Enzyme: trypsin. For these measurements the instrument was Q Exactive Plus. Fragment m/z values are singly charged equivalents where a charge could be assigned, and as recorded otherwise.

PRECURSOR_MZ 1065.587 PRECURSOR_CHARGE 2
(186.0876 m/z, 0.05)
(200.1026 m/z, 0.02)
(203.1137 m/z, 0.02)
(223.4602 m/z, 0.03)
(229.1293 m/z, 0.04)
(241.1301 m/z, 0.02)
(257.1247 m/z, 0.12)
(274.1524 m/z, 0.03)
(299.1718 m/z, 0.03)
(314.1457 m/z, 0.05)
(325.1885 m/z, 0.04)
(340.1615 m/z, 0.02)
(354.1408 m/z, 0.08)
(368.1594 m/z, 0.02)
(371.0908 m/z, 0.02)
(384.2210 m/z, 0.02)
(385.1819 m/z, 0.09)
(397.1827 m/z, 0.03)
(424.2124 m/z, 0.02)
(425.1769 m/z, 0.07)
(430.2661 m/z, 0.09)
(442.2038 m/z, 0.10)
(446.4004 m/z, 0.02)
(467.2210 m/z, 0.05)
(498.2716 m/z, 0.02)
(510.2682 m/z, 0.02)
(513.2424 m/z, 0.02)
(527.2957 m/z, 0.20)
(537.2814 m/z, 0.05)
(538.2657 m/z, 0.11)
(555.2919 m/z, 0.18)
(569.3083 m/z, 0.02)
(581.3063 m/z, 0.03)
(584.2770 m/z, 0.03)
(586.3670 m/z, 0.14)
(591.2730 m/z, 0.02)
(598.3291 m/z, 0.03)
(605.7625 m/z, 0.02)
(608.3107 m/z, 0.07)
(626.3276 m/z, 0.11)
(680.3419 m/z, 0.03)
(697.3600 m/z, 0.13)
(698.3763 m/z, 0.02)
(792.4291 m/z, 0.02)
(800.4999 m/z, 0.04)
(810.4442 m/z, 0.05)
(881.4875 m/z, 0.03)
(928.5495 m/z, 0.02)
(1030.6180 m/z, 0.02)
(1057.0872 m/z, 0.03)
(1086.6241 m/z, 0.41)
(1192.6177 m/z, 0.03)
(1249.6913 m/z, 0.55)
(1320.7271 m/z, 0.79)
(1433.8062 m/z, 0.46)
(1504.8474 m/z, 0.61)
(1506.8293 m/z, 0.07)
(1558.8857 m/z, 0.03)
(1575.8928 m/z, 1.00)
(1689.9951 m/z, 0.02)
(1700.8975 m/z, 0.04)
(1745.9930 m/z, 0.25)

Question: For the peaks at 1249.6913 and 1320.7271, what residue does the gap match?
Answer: Between the peaks lies a gap of 71.0358, matching alanine (A), for which the residue mass is 71.0371.

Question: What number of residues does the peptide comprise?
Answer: Its length is 22 residues.

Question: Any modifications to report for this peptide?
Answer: No modifications to list.

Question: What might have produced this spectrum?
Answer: AGGAQGIAALAYGTQTIRPVSK, secure, 99%

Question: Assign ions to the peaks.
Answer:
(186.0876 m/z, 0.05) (b3)
(200.1026 m/z, 0.02) (internal-AQ)
(203.1137 m/z, 0.02) (n/a)
(223.4602 m/z, 0.03) (n/a)
(229.1293 m/z, 0.04) (a4)
(241.1301 m/z, 0.02) (n/a)
(257.1247 m/z, 0.12) (b4)
(274.1524 m/z, 0.03) (n/a)
(299.1718 m/z, 0.03) (internal-QGI)
(314.1457 m/z, 0.05) (internal-GGAQ)
(325.1885 m/z, 0.04) (n/a)
(340.1615 m/z, 0.02) (n/a)
(354.1408 m/z, 0.08) (n/a)
(368.1594 m/z, 0.02) (b5-NH3)
(371.0908 m/z, 0.02) (n/a)
(384.2210 m/z, 0.02) (n/a)
(385.1819 m/z, 0.09) (b5)
(397.1827 m/z, 0.03) (n/a)
(424.2124 m/z, 0.02) (n/a)
(425.1769 m/z, 0.07) (b6-NH3)
(430.2661 m/z, 0.09) (y4)
(442.2038 m/z, 0.10) (b6)
(446.4004 m/z, 0.02) (n/a)
(467.2210 m/z, 0.05) (n/a)
(498.2716 m/z, 0.02) (n/a)
(510.2682 m/z, 0.02) (n/a)
(513.2424 m/z, 0.02) (n/a)
(527.2957 m/z, 0.20) (a7)
(537.2814 m/z, 0.05) (b7-H2O)
(538.2657 m/z, 0.11) (b7-NH3)
(555.2919 m/z, 0.18) (b7)
(569.3083 m/z, 0.02) (n/a)
(581.3063 m/z, 0.03) (n/a)
(584.2770 m/z, 0.03) (n/a)
(586.3670 m/z, 0.14) (y5)
(591.2730 m/z, 0.02) (n/a)
(598.3291 m/z, 0.03) (a8)
(605.7625 m/z, 0.02) (n/a)
(608.3107 m/z, 0.07) (b8-H2O)
(626.3276 m/z, 0.11) (b8)
(680.3419 m/z, 0.03) (b9-NH3)
(697.3600 m/z, 0.13) (b9)
(698.3763 m/z, 0.02) (n/a)
(792.4291 m/z, 0.02) (b10-H2O)
(800.4999 m/z, 0.04) (y7)
(810.4442 m/z, 0.05) (b10)
(881.4875 m/z, 0.03) (b11)
(928.5495 m/z, 0.02) (y8)
(1030.6180 m/z, 0.02) (n/a)
(1057.0872 m/z, 0.03) (prec-NH3²⁺)
(1086.6241 m/z, 0.41) (y10)
(1192.6177 m/z, 0.03) (n/a)
(1249.6913 m/z, 0.55) (y11)
(1320.7271 m/z, 0.79) (y12)
(1433.8062 m/z, 0.46) (y13)
(1504.8474 m/z, 0.61) (y14)
(1506.8293 m/z, 0.07) (n/a)
(1558.8857 m/z, 0.03) (n/a)
(1575.8928 m/z, 1.00) (y15)
(1689.9951 m/z, 0.02) (n/a)
(1700.8975 m/z, 0.04) (b18)
(1745.9930 m/z, 0.25) (y17)

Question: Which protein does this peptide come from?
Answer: Histidinol dehydrogenase (hisD, A0A060HU31), residues 189 to 210.

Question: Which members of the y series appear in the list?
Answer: y4, y5, y7, y8, y10, y11, y12, y13, y14, y15 and y17.